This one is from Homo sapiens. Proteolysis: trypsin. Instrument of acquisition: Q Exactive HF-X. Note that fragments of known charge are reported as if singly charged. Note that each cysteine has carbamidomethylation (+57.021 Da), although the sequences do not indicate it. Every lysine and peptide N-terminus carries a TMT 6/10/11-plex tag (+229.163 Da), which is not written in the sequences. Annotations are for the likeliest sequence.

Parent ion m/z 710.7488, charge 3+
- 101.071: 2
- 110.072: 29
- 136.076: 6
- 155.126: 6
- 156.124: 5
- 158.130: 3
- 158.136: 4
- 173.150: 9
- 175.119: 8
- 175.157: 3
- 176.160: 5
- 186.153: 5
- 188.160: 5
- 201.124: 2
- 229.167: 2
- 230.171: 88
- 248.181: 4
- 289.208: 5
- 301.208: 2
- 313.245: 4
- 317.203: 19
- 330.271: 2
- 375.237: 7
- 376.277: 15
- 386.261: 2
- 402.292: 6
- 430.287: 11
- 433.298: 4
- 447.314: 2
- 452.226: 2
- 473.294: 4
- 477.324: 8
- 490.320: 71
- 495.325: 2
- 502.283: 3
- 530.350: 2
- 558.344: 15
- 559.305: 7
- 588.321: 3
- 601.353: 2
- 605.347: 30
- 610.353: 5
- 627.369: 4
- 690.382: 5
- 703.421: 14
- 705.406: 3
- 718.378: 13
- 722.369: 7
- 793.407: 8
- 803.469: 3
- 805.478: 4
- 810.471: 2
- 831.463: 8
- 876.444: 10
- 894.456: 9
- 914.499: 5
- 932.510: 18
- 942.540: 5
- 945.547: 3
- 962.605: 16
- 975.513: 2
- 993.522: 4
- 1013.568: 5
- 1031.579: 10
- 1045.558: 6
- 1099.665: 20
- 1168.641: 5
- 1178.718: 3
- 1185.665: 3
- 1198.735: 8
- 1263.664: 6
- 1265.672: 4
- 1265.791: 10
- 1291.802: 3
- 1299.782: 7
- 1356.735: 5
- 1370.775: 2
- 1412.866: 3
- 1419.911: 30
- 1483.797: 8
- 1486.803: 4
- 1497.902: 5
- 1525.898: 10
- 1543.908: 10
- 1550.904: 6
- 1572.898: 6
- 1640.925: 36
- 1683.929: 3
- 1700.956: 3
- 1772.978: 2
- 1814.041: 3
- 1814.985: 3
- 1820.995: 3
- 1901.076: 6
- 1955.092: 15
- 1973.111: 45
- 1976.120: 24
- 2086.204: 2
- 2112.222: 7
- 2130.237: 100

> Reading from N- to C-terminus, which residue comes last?
That is lysine (K).

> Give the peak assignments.
376.277 y_1; 433.298 y_2; 490.320 y_3; 605.347 y_4; 962.605 y_5; 1099.665 y_6; 1198.735 y_7; 1299.782 y_8; 1412.866 y_9; 1572.898 y_10; 1700.956 y_11; 1814.041 y_12; 317.203 b_1; 430.287 b_2; 558.344 b_3; 718.378 b_4; 831.463 b_5; 932.510 b_6; 1031.579 b_7; 1168.641 b_8; 1525.898 b_9; 1640.925 b_10; 473.294 y_3-17; 588.321 y_4-17; 1683.929 y_11-17; 914.499 b_6-18; 1013.568 b_7-18; 289.208 a_1; 402.292 a_2; 530.350 a_3; 690.382 a_4; 803.469 a_5; 1497.902 a_9; 2130.237 precursor; 610.353 internal HKN(deam); 101.071 imm(Q); 110.072 imm(H); 230.171 intact tag

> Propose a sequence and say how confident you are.
SIQCLTVHKN(deam)GGK (confidence 99%)

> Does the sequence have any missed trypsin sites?
1 (after K9).

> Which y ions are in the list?
y1, y2, y3, y4, y5, y6, y7, y8, y9, y10, y11 and y12.